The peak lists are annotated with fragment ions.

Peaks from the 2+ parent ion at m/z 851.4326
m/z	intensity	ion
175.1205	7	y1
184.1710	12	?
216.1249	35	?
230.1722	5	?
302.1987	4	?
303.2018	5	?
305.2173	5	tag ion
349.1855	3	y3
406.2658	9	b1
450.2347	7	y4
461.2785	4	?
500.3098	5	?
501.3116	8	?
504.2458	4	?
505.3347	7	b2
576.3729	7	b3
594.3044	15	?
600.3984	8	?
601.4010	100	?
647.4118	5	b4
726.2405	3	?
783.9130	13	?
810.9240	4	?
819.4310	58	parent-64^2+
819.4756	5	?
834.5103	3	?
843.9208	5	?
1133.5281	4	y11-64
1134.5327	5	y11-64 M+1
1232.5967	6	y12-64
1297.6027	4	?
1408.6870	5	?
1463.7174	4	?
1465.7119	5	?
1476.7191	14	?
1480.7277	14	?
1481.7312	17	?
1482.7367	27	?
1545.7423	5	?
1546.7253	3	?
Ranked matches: {"(tmtpro)-TVAATNM(ox)NETSSR": 0.90}
Modifications: a TMTpro tag on the N-terminus and oxidation on M7
Precursor mass error: +10.7 ppm
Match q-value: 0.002
Residues whose order the peaks leave open: T5-E9

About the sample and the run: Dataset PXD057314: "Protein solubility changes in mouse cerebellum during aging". Origin (species): Mus musculus. Experimental condition: run type: fraction series; material: cerebellum; fraction: 42. Proteins were cut into peptides with trypsin. Precursors were fragmented using HCD; instrument: Orbitrap Exploris 480.